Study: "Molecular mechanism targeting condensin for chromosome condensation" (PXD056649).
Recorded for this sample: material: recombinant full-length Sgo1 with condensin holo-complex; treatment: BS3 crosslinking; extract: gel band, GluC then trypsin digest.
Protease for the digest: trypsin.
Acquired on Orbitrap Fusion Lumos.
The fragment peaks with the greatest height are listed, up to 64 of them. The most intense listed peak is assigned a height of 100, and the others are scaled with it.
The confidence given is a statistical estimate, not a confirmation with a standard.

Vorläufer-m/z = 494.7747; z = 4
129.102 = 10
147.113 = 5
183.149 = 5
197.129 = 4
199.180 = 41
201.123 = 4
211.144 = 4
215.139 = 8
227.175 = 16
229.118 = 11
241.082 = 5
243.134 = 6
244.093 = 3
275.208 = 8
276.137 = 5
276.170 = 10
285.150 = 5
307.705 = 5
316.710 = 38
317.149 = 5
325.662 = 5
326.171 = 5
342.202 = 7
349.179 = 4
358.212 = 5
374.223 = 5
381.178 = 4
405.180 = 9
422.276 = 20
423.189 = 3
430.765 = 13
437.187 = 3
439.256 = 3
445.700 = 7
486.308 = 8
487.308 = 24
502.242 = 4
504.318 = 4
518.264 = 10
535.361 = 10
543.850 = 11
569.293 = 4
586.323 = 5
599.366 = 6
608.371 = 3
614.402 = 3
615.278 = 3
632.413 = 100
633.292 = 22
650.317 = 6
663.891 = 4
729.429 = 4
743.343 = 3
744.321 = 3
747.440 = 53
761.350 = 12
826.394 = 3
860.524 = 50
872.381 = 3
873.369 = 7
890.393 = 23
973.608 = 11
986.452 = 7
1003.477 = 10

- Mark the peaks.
  y1-H2O at 129.102, y1 at 147.113, internal-PL-CO at 183.149, internal-LI-CO at 199.180, internal-LD-CO at 201.123, internal-PL at 211.144, internal-EL-CO at 215.139, internal-LI at 227.175, internal-LD at 229.118, internal-EL at 243.134, internal-DQ at 244.093, y2 at 275.208, b2 at 276.137, internal-FK at 276.170, y5++ at 316.710, b5++ at 317.149, internal-IDP at 326.171, internal-IID at 342.202, internal-PLF at 358.212, y6++ at 374.223, b6++ at 381.178, b3 at 405.180, y3 at 422.276, y7++ at 430.765, b7-NH3++ at 437.187, internal-IIDP at 439.256, b7++ at 445.700, internal-PLFK at 486.308, y8++ at 487.308, b8++ at 502.242, b4 at 518.264, y4 at 535.361, y9++ at 543.850, b5-CH4SO at 569.293, y10-H2O++ at 599.366, y10++ at 608.371, b5-H2O at 615.278, y5 at 632.413, b5 at 633.292, y11-NH3++ at 663.891, y6-H2O at 729.429, b6-H2O at 743.343, b6-NH3 at 744.321, y6 at 747.440, b6 at 761.350, b7-CH4SO at 826.394, y7 at 860.524, b7-H2O at 872.381, b7-NH3 at 873.369, b7 at 890.393, y8 at 973.608, b8-NH3 at 986.452, b8 at 1003.477

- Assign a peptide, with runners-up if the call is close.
  M[+15.9949]KELDQELIIDPLFKK 99%